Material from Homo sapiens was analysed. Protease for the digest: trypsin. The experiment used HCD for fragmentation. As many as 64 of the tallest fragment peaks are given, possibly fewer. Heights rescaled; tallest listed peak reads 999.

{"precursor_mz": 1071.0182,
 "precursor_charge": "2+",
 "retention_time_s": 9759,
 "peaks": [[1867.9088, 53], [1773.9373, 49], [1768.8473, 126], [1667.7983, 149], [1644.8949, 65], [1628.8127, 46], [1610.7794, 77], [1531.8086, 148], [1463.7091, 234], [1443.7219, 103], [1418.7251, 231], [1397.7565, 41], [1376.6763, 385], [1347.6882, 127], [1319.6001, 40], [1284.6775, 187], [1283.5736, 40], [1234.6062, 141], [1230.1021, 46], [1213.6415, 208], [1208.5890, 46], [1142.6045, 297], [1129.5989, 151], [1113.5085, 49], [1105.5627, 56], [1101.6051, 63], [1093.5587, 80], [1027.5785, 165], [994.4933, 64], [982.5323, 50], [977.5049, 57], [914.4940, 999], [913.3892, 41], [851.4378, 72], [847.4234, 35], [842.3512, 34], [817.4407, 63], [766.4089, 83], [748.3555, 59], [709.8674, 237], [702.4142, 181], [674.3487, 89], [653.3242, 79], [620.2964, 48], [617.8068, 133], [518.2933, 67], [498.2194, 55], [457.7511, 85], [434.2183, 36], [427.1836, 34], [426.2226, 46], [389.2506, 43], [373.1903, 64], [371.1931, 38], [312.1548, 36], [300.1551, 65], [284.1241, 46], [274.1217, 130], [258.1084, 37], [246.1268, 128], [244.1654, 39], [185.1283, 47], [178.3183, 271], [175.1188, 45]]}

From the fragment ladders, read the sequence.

Precursor neutral mass is 2140.022 Da (m/z 1071.0182, charge state 2+).

Series: y; read from: C-terminus; start: water plus a proton (19.018):
y1 175.1188: +156.1010 = R
y3 434.2183: +259.0995 = possibly C(+57.02) + V, or M + Q (order not shown)
y4 620.2964: +186.0781 = W
y5 748.3555: +128.0591 = Q
y6 847.4234: +99.0679 = V
y7 994.4933: +147.0699 = F
y8 1093.5587: +99.0654 = V
y9 1208.5890: +115.0303 = D
y11 1376.6763: +168.0873 = possibly A + P (order not shown)
y12 1463.7091: +87.0328 = S
y13 1610.7794: +147.0703 = F
y14 1667.7983: +57.0189 = G
y15 1768.8473: +101.0490 = T
y16 1867.9088: +99.0615 = V
Beyond the last y ion, up to the whole peptide (MH+): 273.12 = possibly C(+57.02) + L/I, or S + W (order not shown)

b ions in order from the N-terminus, measured from a proton (1.007):
b2 274.1217: +273.1144 = possibly C(+57.02) + L/I, or S + W (order not shown)
b3 373.1903: +99.0686 = V

That gives [273.1144 Da]VTGFS[168.0873 Da]DVFVQW[259.0995 Da]R; these steps do not settle the rest.

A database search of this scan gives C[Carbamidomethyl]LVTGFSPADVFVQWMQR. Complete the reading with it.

273.1144: C[Carbamidomethyl]L, 273.115 by calculation
168.0873: PA, 168.090 by calculation
259.0995: MQ, 259.099 by calculation
The peptide's calculated mass is 2140.023 Da.

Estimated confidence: very high, 99%
Labelled peaks:
y1 175.12
a2 246.13
b2 274.12
internal-PAD 284.12
b3 373.19
y3 434.22
y4 620.30
y5 748.36
y6 847.42
y7 994.49
y8 1093.56
y9 1208.59
y11 1376.68
y12 1463.71
y13 1610.78
y14 1667.80
y15 1768.85
y16 1867.91